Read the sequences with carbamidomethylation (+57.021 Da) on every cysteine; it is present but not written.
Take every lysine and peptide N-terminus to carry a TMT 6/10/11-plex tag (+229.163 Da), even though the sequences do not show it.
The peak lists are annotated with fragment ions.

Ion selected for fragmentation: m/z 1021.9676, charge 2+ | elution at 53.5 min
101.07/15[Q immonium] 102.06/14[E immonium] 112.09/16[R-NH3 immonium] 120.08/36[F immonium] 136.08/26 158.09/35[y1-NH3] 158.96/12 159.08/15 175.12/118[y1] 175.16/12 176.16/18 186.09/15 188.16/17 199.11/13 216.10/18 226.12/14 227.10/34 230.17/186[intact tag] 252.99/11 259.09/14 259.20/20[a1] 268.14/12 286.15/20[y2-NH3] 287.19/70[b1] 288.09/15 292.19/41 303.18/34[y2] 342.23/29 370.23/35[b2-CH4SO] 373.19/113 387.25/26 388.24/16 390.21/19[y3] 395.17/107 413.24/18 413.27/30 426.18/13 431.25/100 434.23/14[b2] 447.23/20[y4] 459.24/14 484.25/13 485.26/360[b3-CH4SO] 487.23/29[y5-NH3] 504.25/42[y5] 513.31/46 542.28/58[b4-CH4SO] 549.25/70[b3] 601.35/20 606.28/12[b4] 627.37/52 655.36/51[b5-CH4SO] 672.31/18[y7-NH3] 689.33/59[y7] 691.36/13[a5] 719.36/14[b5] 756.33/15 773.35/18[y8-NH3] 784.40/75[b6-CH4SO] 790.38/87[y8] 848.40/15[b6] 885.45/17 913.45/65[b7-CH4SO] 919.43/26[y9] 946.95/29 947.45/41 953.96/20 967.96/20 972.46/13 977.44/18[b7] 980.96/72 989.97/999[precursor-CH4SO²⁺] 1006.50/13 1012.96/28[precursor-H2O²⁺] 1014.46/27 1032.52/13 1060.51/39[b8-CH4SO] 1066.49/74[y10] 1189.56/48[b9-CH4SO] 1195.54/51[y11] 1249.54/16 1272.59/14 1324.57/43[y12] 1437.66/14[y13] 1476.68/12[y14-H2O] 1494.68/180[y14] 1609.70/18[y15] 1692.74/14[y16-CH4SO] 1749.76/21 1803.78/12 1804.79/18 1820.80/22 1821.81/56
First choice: GM(ox)DGIEEFETGQGGSQR
Posterior probability: 99%
Modified residues: oxidation on M2
Explained intensity: 71%
Cleavages seen: 15 of 16
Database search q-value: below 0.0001
Protein match: Condensin complex subunit 1 (Ncapd2, Q8K2Z4)
Residues: 1286-1302
Taxon: Mus musculus

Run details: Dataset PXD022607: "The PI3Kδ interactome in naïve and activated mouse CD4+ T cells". Sampled organism(s): Mus musculus. Affinity purification of biotin-tagged PI3K p110δ from primary mouse CD4+ T cells, compared with control purifications from BirA-only mice, identifies the p110δ interactome. Purifications from unstimulated and TCR-stimulated cells were compared, and the interactome of naïve CD4+ T cells was compared with that of IL-2-expanded T cell blasts. Three independent experiments were TMT10plex-labelled and pooled. The protease used was trypsin. MS instrument: Q Exactive Plus | fragmentation: HCD.